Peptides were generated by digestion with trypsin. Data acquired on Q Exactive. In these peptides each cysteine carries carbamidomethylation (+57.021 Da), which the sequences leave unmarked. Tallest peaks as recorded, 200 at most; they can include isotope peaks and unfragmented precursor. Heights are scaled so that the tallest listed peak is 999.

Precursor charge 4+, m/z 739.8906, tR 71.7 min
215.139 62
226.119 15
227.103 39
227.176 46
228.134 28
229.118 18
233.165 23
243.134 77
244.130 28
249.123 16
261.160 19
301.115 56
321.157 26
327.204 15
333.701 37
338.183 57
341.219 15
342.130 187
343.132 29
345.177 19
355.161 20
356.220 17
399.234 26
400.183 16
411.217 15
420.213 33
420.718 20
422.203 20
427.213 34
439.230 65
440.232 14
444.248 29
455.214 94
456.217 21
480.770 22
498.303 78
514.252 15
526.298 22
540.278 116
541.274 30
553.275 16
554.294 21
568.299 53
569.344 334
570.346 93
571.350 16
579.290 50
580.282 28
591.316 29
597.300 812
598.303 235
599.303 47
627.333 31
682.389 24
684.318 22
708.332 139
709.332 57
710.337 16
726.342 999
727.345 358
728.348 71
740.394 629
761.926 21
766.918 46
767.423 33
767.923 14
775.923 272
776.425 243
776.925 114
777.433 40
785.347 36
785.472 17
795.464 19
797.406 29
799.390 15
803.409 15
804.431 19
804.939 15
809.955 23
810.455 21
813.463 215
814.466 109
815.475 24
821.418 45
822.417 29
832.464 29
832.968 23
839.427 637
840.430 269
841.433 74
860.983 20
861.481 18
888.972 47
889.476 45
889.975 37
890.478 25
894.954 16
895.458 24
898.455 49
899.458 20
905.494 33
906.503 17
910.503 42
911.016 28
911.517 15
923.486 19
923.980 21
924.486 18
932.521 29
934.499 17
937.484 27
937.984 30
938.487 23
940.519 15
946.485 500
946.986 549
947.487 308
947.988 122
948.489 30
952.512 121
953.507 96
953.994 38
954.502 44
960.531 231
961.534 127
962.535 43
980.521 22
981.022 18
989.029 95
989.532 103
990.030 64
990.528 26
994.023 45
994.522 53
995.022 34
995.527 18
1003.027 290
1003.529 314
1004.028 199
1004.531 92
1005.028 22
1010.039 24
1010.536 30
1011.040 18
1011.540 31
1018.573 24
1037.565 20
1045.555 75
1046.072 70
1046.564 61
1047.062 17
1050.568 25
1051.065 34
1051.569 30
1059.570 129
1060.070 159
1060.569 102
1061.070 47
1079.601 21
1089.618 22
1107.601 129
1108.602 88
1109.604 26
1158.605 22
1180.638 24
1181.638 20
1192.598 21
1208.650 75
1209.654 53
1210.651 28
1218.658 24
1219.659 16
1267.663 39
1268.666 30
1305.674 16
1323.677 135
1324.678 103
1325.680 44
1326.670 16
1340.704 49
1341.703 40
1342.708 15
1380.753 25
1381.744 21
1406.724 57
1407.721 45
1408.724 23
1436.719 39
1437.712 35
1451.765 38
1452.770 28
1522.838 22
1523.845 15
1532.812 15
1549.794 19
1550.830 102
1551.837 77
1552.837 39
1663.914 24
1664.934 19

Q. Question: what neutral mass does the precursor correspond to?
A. 2955.533 Da = 4 × (m/z − 1.00728).

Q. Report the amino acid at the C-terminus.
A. R, that is, arginine.

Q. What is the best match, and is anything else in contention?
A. RIEVAPFFFTDKVPEDLLIEGTTYR [0.99]

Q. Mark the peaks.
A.
338.183,y2
439.230,y3
540.278,y4
597.300,y5
726.342,y6
839.427,y7
420.213,y7(2+)
952.512,y8
1406.724,y12
399.234,b3
498.303,b4
569.344,b5
333.701,b6(2+)
813.463,b7
960.531,b8
480.770,b8(2+)
1107.601,b9
1208.650,b10
1323.677,b11
1451.765,b12
1550.830,b13
775.923,b13(2+)
888.972,b15(2+)
946.485,b16(2+)
1003.027,b17(2+)
1059.570,b18(2+)
321.157,y2-NH3
422.203,y3-NH3
579.290,y5-H2O
708.332,y6-H2O
355.161,y6-NH3(2+)
821.418,y7-H2O
934.499,y8-H2O
1305.674,b11-H2O
766.918,b13-H2O(2+)
937.484,b16-H2O(2+)
994.023,b17-H2O(2+)
1050.568,b18-H2O(2+)
785.472,a7
1079.601,a9
1180.638,a10
1522.838,a13
215.139,internal IE-CO
227.103,internal PE
227.176,internal LL
229.118,internal EV
243.134,internal IE
244.130,internal DK
249.123,internal FT
342.130,internal PED
345.177,internal TDK
356.220,internal LIE
444.248,internal TDKV
455.214,internal PEDL
568.299,internal PEDLL
343.132,internal PED M+1
420.718,y7(2+) M+1
440.232,y3 M+1
456.217,internal PEDL M+1
541.274,y4 M+1
570.346,b5 M+1
571.350,b5 M+2
598.303,y5 M+1
599.303,y5 M+2
709.332,y6-H2O M+1
710.337,y6-H2O M+2
727.345,y6 M+1
728.348,y6 M+2
767.423,b13-H2O(2+) M+1
767.923,b13-H2O(2+) M+2
776.425,b13(2+) M+1
776.925,b13(2+) M+2
777.433,b13(2+) M+3
814.466,b7 M+1
815.475,b7 M+2
822.417,y7-H2O M+1
840.430,y7 M+1
841.433,y7 M+2
889.476,b15(2+) M+1
889.975,b15(2+) M+2
890.478,b15(2+) M+3
937.984,b16-H2O(2+) M+1
938.487,b16-H2O(2+) M+2
946.986,b16(2+) M+1
947.487,b16(2+) M+2
947.988,b16(2+) M+3
953.507,y8 M+1
954.502,y8 M+2
961.534,b8 M+1
962.535,b8 M+2
994.522,b17-H2O(2+) M+1
995.022,b17-H2O(2+) M+2
995.527,b17-H2O(2+) M+3
1003.529,b17(2+) M+1
1004.028,b17(2+) M+2
1004.531,b17(2+) M+3
1051.065,b18-H2O(2+) M+1
1051.569,b18-H2O(2+) M+2
1060.070,b18(2+) M+1
1060.569,b18(2+) M+2
1061.070,b18(2+) M+3
1108.602,b9 M+1
1109.604,b9 M+2
1181.638,a10 M+1
1209.654,b10 M+1
1210.651,b10 M+2
1324.678,b11 M+1
1325.680,b11 M+2
1326.670,b11 M+3
1407.721,y12 M+1
1408.724,y12 M+2
1452.770,b12 M+1
1523.845,a13 M+1
1551.837,b13 M+1
1552.837,b13 M+2